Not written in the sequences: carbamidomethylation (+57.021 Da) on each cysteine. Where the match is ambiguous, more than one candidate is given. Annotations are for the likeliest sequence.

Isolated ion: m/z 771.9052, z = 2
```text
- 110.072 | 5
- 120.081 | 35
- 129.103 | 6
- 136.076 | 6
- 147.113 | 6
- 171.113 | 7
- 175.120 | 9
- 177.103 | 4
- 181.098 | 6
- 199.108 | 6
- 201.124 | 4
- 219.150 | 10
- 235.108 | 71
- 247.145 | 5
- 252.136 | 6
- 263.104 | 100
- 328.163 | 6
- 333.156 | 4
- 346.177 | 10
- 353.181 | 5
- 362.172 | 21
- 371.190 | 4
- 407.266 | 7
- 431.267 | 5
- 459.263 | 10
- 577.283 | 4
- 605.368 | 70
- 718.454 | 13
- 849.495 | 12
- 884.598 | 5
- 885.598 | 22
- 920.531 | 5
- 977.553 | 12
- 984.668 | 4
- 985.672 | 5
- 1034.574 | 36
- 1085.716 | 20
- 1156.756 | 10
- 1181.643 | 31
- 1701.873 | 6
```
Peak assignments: y1 +K at 147.113, y3 +FL at 407.266, y5 +PT at 605.368, y6 +L at 718.454, y7 +M at 849.495, y8 +A at 920.531, y9 +G at 977.553, y10 +G at 1034.574, y11 +F at 1181.643, b2 +DF at 263.104, b3 +V at 362.172, y1-18 at 129.103, a2 at 235.108, internal PT-28 at 171.113, internal PT-18 at 181.098, internal PT at 199.108, internal FV-28 at 219.150, internal FV at 247.145, internal FGGA at 333.156, internal PTF at 346.177, internal LPTF at 459.263, F immonium at 120.081
Matches:
- DFVFGGAMLPTFLK	0.99
Modifications: none
Elemental formula: C75H111N15O18S
Calculated mass: 1541.7952 Da
Precursor mass error: +0.4 ppm
Bonds covered: 10 of 13
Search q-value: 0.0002
Protein match: Phosphate acetyltransferase (pta, A0ABY3YY03)
Taxon: Streptomyces rimosus
Precursor neutral mass: 1541.796 Da
Order taken from the database: D1-F2, P10-T11, F12-L13

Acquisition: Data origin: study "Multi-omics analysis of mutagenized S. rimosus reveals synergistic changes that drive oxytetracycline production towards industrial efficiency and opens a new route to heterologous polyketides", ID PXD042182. The sample was sourced from Streptomyces rimosus subsp. rimosus. Sample details: material: cells. Digestion enzyme: trypsin. Acquisition instrument: Q Exactive HF. The software merged each recognised isotope cluster into one peak at charge 1.